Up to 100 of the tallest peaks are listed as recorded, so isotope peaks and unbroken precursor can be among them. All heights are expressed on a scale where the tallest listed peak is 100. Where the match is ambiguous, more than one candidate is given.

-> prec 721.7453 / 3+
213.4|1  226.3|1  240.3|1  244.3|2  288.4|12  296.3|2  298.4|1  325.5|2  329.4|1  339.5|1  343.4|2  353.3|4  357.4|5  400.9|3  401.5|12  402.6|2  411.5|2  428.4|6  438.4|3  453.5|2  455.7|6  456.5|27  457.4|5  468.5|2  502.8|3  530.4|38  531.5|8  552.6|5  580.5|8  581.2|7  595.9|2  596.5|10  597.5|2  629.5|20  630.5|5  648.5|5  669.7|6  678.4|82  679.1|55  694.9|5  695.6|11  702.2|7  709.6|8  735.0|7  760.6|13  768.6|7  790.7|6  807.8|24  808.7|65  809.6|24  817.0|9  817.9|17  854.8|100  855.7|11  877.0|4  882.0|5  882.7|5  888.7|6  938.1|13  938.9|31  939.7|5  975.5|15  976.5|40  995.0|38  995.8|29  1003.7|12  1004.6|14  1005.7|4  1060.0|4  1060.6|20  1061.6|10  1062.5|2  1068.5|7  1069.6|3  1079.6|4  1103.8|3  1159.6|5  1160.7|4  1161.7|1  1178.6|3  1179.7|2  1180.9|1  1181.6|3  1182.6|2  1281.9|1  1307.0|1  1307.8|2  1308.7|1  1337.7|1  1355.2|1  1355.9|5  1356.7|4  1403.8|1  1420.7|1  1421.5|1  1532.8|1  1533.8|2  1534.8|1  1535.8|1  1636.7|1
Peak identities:
mz,ion
213.4,b2
288.4,y2
357.4,b4
401.5,y3
402.6,y3 M+1
428.4,a5
438.4,b5-H2O
453.5,b10++
456.5,b5
457.4,b5 M+1
530.4,y4
531.5,y4 M+1
552.6,b12++
580.5,y10++
596.5,a7
629.5,y5
630.5,y5 M+1
678.4,y12++
695.6,b8
735.0,y13++
760.6,y6
790.7,b9-H2O
808.7,b9
809.6,b9 M+1
817.9,b17++
854.8,y16++
888.7,y7
938.9,b19++
976.5,y19++
995.0,b20++
1003.7,y8
1004.6,b11
1005.7,b11 M+1
1060.6,y9
1061.6,y9 M+1
1103.8,b12
1159.6,y10
1160.7,y10 M+1
1355.9,y12
1356.7,y12 M+1
First choice: IVSGVPAAIPVVGDQMVELLR (prob. 0.99)
PTMs: none; Calculated mass: 2162.2133 Da; Backbone bonds with an ion: 16 of 20; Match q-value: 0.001; Observed mass: 2162.214 Da; Stretches of unproven order: I1-V2, S3-G4, P6-A8

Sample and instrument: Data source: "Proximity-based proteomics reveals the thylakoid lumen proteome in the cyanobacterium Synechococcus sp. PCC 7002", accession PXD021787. Organisms in this study: Synechococcus sp. and Picosynechococcus sp. PCC 7002. Experimental condition: strain: PCC 7002; material: cells; medium: A+ medium, 37 °C, continuous light; treatment: biotin-phenol 2.5 mM 30 min then H2O2 10 mM 1 min (APEX2 labelling); extract: streptavidin enrichment of biotinylated proteins, on-bead trypsin digest. The digest was prepared with trypsin. Spectra from Q Exactive HF-X. Low-resolution MS/MS; allow 0.5 m/z on fragment masses.